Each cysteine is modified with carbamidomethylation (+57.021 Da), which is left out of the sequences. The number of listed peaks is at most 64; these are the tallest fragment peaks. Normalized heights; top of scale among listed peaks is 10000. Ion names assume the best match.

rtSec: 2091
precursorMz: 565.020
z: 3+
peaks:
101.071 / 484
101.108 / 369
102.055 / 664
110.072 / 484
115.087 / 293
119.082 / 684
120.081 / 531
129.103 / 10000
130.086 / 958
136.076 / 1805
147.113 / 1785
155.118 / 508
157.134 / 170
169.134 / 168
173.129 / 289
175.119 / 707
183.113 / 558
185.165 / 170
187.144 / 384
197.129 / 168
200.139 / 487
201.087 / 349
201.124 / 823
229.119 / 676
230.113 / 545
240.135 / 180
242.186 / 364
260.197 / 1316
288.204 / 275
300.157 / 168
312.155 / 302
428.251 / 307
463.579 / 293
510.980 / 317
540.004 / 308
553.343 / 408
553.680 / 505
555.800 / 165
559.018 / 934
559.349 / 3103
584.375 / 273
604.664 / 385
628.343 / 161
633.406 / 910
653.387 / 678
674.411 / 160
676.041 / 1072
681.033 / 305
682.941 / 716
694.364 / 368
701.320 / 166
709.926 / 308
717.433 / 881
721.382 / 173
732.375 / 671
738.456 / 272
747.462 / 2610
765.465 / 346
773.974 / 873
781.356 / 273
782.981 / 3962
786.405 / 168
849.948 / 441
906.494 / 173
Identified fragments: y1 147.113, y2 260.197, y11^2 633.406, y12^2 682.941, y13^2 747.462, y14^2 782.981, b2 200.139, b4 428.251, b12^2 653.387, b13^2 717.433, b14^2 773.974, y1-18 129.103, y1-17 130.086, y2-18 242.186, y13-18^2 738.456, b2-17 183.113, b3-17 312.155, b14-17^2 765.465, a1 101.108, precursor-18^3 559.018, precursor-17^3 559.349, int. AE 201.087, int. EV-28 201.124, int. EV 229.119, int. AEV 300.157, imm. Q 101.071, imm. E 102.055
Top hit: KAEVVQVIRNPAKLK
Conf.: confident
PTMs: none
Elemental formula: C76H137N23O20
Theoretical neutral mass: 1692.0410 Da
Share of listed intensity explained: 71%
Cleavages seen: 7 of 14
Organism: Homo sapiens
Order not shown by the fragments: V5-A12

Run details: The biological material was derived from Homo sapiens. Recorded for this sample: strain: K562; material: nuclear fraction; extract: total protein; method: nanoLC-MS/MS Q Exactive Plus, data-dependent; fraction: unfractionated. The peptides come from proteins digested with trypsin. The method of fragmentation was HCD.